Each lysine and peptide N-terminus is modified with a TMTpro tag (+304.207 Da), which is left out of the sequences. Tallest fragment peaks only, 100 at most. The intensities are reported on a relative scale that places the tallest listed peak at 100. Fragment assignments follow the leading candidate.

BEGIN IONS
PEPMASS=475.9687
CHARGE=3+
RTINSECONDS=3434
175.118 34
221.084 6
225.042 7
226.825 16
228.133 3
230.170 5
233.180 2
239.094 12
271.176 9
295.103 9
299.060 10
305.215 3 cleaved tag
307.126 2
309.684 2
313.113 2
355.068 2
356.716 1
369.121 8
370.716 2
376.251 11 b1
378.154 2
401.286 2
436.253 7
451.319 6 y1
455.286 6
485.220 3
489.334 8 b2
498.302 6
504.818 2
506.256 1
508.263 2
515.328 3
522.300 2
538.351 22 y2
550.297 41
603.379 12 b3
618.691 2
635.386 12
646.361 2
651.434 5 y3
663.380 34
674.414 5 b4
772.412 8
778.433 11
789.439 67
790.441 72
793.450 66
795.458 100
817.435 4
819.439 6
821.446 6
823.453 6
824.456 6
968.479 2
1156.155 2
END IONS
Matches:
#1 AINATLSK [0.90]
Formula: C51[13C]14H114N12[15N]4O18 | Calculated monoisotopic mass: 1424.8848 Da | Error: -0.4 ppm | Share of listed intensity explained: 10% | Bonds covered: 7 of 7 | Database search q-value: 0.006 | Observed mass: 1424.884 Da | Order taken from the database: none

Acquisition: Proteolysis was carried out with trypsin. The spectra were recorded on Orbitrap Fusion Lumos.